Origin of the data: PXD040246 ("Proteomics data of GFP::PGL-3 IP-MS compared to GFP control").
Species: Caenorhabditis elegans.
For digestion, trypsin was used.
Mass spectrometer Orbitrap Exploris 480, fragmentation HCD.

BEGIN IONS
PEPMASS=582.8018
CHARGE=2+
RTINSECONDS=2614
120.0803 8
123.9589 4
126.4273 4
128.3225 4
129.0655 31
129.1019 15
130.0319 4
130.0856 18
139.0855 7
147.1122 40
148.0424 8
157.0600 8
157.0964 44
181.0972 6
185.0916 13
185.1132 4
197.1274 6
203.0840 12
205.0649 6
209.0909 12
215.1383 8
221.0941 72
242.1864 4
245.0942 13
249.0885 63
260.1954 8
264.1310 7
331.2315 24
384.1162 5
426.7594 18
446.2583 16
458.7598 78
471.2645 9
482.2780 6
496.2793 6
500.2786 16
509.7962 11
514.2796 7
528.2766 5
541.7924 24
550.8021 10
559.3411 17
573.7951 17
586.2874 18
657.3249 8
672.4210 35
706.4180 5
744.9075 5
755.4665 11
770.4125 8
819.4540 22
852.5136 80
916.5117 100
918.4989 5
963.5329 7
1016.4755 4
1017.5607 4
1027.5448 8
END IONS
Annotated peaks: y8 at 916.5117 | y8-CH4SO at 852.5136 | y8++ at 458.7598 | a2 at 221.0941 | b2 at 249.0885 | y1 at 147.1122 | y6 at 672.4210 | y3 at 331.2315 | y7 at 819.4540 | int PM(ox)LLD at 586.2874 | y8-CH4SO++ at 426.7594 | y1-NH3 at 130.0856 | y5 at 559.3411 | prec-H2O++ at 573.7951 | y4 at 446.2583 | y9-H2O++ at 500.2786 | y1-H2O at 129.1019 | int PM(ox) at 245.0942 | b2-CH4SO at 185.0916 | y7-CH4SO at 755.4665 | prec-CH4SO++ at 550.8021 | int PM(ox)LL at 471.2645 | y2 at 260.1954 | int PM(ox)LLDA at 657.3249 | y2-H2O at 242.1864 | y9 at 1017.5607
Ranking: {"M(ox)TPM(ox)LLDALK": "almost certain"}
PTMs: oxidation on M1 and oxidation on M4 | Precursor mass error: -3.4 ppm | Protein match: Zygote defective protein 9 (zyg-9, G5EEM5) | Protein's organism: Caenorhabditis elegans | Stretches of unproven order: none